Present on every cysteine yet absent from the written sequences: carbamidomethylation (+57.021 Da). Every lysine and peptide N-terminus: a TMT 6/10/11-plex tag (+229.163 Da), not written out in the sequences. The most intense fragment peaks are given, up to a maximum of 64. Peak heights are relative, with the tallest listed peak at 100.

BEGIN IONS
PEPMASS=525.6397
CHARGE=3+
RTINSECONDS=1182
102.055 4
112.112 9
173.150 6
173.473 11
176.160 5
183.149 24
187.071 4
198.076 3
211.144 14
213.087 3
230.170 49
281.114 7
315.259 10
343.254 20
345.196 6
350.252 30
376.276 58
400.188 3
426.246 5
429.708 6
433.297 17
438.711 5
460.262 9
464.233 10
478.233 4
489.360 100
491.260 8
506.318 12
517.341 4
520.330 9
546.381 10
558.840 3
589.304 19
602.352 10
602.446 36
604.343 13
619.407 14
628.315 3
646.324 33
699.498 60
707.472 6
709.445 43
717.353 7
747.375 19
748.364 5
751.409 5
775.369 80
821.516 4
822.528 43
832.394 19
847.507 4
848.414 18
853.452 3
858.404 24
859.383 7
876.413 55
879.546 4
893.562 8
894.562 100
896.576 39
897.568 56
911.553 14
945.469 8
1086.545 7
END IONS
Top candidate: TEEGETPLLK 0.99
Monoisotopic mass: 1573.8969 Da
Precursor mass error: +0.2 ppm
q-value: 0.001
Source protein: Uncharacterized protein (CHLRE_17g735350v5, A0A2K3CRC2)
Taxon: Chlamydomonas reinhardtii
Measured neutral mass: 1573.897 Da
Order not shown by the fragments: T1-E2
Ion assignments: 489.360 -> y2 | 775.369 -> b5 | 699.498 -> y4 | 376.276 -> y1 | 876.413 -> b6 | 230.170 -> intact tag | 602.446 -> y3 | 646.324 -> b4 | 350.252 -> y4++ | 858.404 -> b6-H2O | 183.149 -> int(PL-CO) | 589.304 -> b3 | 747.375 -> a5 | 211.144 -> int(PL) | 460.262 -> b2 | 1086.545 -> b8 | 187.071 -> int(EG) | 102.055 -> imm. E | 628.315 -> b4-H2O

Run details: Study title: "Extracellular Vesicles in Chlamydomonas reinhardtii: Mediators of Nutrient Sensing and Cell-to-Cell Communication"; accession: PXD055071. Sample from Chlamydomonas reinhardtii. The proteins had been digested by trypsin. How were the spectra acquired? On Orbitrap Fusion, using HCD.